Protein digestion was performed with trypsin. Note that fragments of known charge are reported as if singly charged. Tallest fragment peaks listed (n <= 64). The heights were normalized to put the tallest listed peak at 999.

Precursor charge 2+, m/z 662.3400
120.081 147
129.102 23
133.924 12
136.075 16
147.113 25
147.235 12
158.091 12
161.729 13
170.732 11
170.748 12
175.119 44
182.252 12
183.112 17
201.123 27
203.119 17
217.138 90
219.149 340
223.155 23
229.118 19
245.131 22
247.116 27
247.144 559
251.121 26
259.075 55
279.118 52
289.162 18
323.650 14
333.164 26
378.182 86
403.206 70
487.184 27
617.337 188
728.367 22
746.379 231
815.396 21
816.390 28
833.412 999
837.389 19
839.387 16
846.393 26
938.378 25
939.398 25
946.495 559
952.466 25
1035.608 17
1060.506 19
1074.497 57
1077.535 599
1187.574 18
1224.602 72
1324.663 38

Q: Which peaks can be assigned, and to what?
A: y1 175.12, y2 289.16, y3 403.21, y5 617.34, y6 746.38, y7 833.41, y8 946.50, y9 1077.54, y10 1224.60, b2 247.14, b3 378.18, y1-NH3 158.09, y6-H2O 728.37, y7-H2O 815.40, y7-NH3 816.39, y9-NH3 1060.51, a2 219.15, internal LS-H2O 183.11, internal LS 201.12, internal ML-CO 217.14, internal ML 245.13, internal FM-CO 251.12, internal FM 279.12, imm F 120.08

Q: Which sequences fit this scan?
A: VFMLSETINNR, probability 0.99

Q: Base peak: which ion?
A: Identity of m/z 833.412: y7 - the last 7 residues (SETINNR), charge 1+.

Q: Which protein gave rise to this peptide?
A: Uncharacterized protein LOC113493554 (LOC113493554, A0A7E5VGF7, Trichoplusia ni), residues 451 to 461.